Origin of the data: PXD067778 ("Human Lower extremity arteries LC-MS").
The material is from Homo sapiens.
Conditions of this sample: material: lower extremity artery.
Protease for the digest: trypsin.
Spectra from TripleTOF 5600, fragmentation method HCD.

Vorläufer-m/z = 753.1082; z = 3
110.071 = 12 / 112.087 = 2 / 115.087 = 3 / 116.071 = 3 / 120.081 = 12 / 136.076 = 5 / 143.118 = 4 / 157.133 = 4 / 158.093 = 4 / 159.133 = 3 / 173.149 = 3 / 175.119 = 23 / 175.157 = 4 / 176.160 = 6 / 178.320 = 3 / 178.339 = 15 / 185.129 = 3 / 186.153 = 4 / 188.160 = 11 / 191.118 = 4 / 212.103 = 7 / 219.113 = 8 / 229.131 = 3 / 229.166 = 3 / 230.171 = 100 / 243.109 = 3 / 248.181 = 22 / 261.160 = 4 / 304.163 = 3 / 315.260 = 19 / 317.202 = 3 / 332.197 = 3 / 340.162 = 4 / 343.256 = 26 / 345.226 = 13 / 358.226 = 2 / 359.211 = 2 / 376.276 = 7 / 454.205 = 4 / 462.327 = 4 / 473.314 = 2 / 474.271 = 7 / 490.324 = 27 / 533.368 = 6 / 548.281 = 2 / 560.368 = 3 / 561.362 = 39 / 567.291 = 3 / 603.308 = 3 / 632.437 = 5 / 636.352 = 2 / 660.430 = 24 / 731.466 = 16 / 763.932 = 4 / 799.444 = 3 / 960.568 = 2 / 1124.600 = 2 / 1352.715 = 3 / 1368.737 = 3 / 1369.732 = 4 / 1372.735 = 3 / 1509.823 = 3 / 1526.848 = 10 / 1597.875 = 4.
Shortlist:
1) [TMT6plex]-LFAVAPNQNLK[TMT6plex]EQ[Deamidated]GLR	0.99
Error: +1.4 ppm
Share of listed intensity explained: 71%
Bonds covered: 10 of 15
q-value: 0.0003
Protein: Collagen alpha-2(VI) chain (COL6A2, P12110)
Taxon: Homo sapiens
Measured neutral mass: 2256.303 Da
Assigned peaks:
230.171: intact tag
561.362: b3
490.324: b2
343.256: b1
660.430: b4
175.119: y1
315.260: a1
731.466: b5
345.226: y3
120.081: imm F
1526.848: y11
219.113: internal FA
474.271: y4
212.103: internal PN
533.368: a3
632.437: a4
763.932: y11(2+)
1597.875: y12
340.162: internal PNQ
158.093: y1-17
462.327: a2
191.118: internal FA-28
454.205: internal PNQN
567.291: internal PNQNL
799.444: y12(2+)
243.109: internal NQ
1509.823: y11-17
603.308: y5
960.568: y6
112.087: imm R-17